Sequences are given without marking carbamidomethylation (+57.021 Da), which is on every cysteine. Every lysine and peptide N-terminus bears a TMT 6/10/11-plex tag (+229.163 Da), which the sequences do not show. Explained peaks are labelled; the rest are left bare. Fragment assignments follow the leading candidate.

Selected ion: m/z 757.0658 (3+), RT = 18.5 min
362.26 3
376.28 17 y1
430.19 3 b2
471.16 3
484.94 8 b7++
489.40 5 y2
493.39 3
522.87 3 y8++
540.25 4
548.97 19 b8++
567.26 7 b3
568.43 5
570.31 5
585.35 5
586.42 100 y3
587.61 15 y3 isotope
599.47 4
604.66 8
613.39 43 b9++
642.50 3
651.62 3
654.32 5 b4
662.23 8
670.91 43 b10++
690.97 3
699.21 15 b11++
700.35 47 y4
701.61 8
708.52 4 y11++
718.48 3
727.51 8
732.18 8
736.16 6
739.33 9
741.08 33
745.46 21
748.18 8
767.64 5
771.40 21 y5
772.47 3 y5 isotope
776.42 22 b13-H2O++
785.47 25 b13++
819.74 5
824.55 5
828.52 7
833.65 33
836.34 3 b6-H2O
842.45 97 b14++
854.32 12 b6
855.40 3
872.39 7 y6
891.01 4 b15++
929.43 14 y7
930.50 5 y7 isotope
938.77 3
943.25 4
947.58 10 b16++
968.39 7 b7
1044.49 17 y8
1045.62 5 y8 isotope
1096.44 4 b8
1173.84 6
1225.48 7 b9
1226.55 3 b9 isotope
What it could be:
1) AEHSSINQEN[Deamidated]GTANPIK [98%]
Molecular formula: C90[13C]8H159N25[15N]2O34
Matched intensity: 72%
Bonds covered: 14 of 16
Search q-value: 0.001
Protein: BMP-2-inducible protein kinase (BMP2K, Q9NSY1)
Location: 694-710
Measured neutral mass: 2268.176 Da
Order not shown by the fragments: A1-E2, S5-I6

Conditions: The sample derives from Homo sapiens. Sample conditions: material: cells (streptavidin-enriched proximity-labeled proteins); genotype: doxycycline-inducible AT1R-APEX overexpression; extract: biotin-streptavidin enrichment; method: TMT multiplexed labeling, Orbitrap. The digesting enzyme was trypsin. The method of fragmentation was CID. Fragment masses are of low resolution, good to about 0.5 m/z.